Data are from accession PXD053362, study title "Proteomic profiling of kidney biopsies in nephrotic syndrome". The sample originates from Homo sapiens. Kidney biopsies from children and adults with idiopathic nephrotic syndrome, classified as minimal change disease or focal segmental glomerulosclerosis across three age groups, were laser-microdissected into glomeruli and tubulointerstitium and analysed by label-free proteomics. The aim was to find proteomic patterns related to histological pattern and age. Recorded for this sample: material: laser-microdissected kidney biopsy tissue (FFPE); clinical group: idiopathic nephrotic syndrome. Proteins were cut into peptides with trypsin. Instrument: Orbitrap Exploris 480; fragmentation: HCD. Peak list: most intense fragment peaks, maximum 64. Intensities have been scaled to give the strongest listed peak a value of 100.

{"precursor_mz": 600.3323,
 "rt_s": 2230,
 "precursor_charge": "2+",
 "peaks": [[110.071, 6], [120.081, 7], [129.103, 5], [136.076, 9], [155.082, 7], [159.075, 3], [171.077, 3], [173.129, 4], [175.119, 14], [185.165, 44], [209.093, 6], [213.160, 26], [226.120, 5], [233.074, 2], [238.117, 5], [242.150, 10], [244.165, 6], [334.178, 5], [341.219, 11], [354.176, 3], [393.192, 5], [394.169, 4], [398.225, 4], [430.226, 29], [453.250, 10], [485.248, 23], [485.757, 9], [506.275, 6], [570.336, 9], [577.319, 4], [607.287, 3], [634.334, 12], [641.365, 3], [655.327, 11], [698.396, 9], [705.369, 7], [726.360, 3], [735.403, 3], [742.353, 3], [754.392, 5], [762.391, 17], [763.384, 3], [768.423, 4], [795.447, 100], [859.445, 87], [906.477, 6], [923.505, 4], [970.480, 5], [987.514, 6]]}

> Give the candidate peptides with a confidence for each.
* VLQPGAGAIM(+15.99)AR: 99%

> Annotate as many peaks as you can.
- 175.119: y1
- 393.192: y3
- 506.275: y4
- 577.319: y5
- 634.334: y6
- 705.369: y7
- 762.391: y8
- 859.445: y9
- 430.226: y9^2
- 987.514: y10
- 213.160: b2
- 341.219: b3
- 570.336: y6-CH4SO
- 698.396: y8-CH4SO
- 795.447: y9-CH4SO
- 398.225: y9-CH4SO^2
- 923.505: y10-CH4SO
- 970.480: y10-NH3
- 185.165: a2
- 155.082: PG internal
- 226.120: QP internal
- 242.150: LQ internal
- 354.176: QPGA internal

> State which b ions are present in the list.
b2 and b3.

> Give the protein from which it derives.
3-ketoacyl-CoA thiolase, peroxisomal (ACAA1, P09110), residues 91 to 102.

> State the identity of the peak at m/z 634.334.
m/z: 634.334 | Ion: y6 | Description: the last 6 residues (GAIMAR), charge 1+